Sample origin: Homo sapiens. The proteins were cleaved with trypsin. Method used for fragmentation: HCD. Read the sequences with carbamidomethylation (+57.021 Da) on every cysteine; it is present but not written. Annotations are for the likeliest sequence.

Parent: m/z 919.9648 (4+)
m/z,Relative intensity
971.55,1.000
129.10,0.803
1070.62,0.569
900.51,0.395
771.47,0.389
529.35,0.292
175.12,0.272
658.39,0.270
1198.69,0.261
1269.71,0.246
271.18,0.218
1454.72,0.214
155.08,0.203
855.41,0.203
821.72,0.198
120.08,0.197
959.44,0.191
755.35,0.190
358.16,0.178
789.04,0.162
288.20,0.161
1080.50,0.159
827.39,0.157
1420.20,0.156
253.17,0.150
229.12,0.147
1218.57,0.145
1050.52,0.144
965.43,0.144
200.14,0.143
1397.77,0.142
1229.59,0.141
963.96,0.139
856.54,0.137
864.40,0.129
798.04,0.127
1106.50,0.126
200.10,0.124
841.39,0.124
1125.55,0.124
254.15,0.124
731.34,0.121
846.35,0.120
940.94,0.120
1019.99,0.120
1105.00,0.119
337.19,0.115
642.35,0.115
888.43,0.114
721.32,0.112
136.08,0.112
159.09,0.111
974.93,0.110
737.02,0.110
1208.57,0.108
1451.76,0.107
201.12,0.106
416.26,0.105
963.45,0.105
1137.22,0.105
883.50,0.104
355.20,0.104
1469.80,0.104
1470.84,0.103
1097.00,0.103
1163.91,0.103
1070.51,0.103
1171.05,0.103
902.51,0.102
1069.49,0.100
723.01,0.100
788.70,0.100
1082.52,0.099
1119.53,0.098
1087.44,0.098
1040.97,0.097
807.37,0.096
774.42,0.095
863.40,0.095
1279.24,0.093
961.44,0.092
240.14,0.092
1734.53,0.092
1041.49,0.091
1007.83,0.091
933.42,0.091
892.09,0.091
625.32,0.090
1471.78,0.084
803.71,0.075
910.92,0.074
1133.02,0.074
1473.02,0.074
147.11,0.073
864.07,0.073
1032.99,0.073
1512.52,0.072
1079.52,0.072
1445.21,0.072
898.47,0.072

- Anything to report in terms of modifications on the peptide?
  Yes, this peptide has carbamylation on the N-terminus.

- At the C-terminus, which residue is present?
  R, that is, arginine.

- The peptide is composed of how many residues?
  31 residues long.

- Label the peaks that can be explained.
  175.12 y1+, 288.20 y2+, 416.26 y3+, 529.35 y4+, 658.39 y5+, 771.47 y6+, 900.51 y7+, 971.55 y8+, 1070.62 y9+, 1198.69 y10+, 1269.71 y11+, 1397.77 y12+, 271.18 b2+, 642.35 b5+, 1229.59 b10+, 1105.00 b18++, 737.02 b18+++, 883.50 y7-NH3+, 1451.76 y13-NH3+, 1445.21 y25-H2O++, 253.17 b2-H2O+, 254.15 b2-NH3+, 625.32 b5-NH3+, 1082.52 b9-H2O+, 963.45 b16-NH3++, 358.16 VEE internal, 963.96 b16-NH3++ iso1

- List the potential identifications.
  [Carbamyl]-KVEELQACVETARQEQHEAQAQVAELELQLR
Estimated confidence: near certain, 99%

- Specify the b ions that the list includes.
  b2, b5, b10 and b18.

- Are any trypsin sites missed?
  Missed cleavages: 2; C-terminal to K1 and R13.

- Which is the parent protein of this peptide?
  Nuclear mitotic apparatus protein 1 (NUMA1, Q14980), residues 651 to 681.

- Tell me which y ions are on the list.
  y1, y2, y3, y4, y5, y6, y7, y8, y9, y10, y11 and y12.